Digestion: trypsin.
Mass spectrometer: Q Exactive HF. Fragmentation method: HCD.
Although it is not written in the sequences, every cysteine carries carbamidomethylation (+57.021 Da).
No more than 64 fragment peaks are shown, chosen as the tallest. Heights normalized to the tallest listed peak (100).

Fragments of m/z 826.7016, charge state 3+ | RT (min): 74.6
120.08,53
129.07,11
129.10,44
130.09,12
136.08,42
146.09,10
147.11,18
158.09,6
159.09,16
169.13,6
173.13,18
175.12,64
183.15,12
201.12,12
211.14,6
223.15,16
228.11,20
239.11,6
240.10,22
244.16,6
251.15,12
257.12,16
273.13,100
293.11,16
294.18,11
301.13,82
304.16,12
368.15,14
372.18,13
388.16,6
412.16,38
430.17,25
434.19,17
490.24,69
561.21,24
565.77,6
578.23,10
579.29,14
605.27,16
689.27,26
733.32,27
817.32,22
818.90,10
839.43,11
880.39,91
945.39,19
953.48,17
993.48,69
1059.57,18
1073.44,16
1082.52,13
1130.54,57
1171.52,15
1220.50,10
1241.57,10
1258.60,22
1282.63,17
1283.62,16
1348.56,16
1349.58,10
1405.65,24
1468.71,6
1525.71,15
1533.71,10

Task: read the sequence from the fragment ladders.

A neutral mass of 2477.083 Da follows from the precursor at m/z 826.7016 with charge 3+.

y series, C-terminal residue first, counted from water plus a proton (19.018):
y1 175.12: +156.10 = R
y2 304.16: +129.04 = E
y3 490.24: +186.08 = W
y4 605.27: +115.03 = D
y5 733.32: +128.05 = Q
y6 880.39: +147.07 = F
y7 993.48: +113.09 = L/I
y8 1130.54: +137.06 = H
y9 1258.60: +128.06 = Q
y10 1405.65: +147.05 = F
y11 1533.71: +128.06 = Q
What is left from the last y ion to MH+: 944.38 = an unassigned stretch

Stepping through the b ions from the N-terminus, beginning from a proton (1.007):
b2 301.13: +300.12 = possibly H + Y, or N + W
b3 430.17: +129.04 = E
b4 561.21: +131.04 = M
b5 689.27: +128.06 = Q
b6 817.32: +128.05 = Q
b7 945.39: +128.07 = Q
b8 1073.44: +128.05 = Q
b9 1220.50: +147.06 = F
b10 1348.56: +128.06 = Q

That gives [gap 300.12]EMQQQQFQHLFQDWER; these steps do not settle the rest. I and L are not distinguished.

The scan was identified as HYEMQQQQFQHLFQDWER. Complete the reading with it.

The gap of 300.12 is HY, calculated 300.122.
The whole peptide comes to 2477.097 Da, against 2477.083 measured.

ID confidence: very high
Labelled peaks:
120.08  F immonium
136.08  Y immonium
158.09  y1-NH3
159.09  W immonium
175.12  y1
223.15  internal HL-CO
251.15  internal HL
257.12  internal QQ
273.13  a2
293.11  internal YE
301.13  b2
304.16  y2
388.16  internal MQQ
412.16  b3-H2O
430.17  b3
490.24  y3
561.21  b4
565.77  y8++
605.27  y4
689.27  b5
733.32  y5
817.32  b6
880.39  y6
945.39  b7
993.48  y7
1073.44  b8
1130.54  y8
1220.50  b9
1241.57  y9-NH3
1258.60  y9
1348.56  b10
1405.65  y10
1533.71  y11